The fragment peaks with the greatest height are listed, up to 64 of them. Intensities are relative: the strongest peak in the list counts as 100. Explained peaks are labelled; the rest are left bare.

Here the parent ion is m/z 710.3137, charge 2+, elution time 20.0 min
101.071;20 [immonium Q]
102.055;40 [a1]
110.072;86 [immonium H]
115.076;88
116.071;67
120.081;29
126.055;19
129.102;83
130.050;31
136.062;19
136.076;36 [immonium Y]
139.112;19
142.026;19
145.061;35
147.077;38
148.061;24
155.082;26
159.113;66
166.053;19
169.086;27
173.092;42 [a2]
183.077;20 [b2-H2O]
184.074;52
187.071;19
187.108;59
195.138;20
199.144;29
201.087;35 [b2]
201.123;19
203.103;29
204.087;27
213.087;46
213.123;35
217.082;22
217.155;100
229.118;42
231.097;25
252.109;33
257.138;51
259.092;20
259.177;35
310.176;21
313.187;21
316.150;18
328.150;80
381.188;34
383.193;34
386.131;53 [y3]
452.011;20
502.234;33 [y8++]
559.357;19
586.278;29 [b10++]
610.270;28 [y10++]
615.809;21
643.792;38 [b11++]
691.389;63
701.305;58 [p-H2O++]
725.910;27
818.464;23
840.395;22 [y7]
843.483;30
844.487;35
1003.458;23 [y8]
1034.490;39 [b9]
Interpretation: EATDYGRQLHDD
Reliability: 0.99
PTMs: none; Error: +4.7 ppm; Share of listed intensity explained: 26%; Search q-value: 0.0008; Protein match: Reticulocalbin-2 (Rcn2, Q8BP92); Species: Mus musculus; Observed mass: 1418.613 Da; Residues whose order the peaks leave open: E1-A2, T3-D4, G6-L9

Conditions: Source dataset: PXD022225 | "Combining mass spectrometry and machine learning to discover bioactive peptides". The sample material stems from Mus musculus. A protease was not used on the sample before the peptides were measured. Fragmentation | HCD.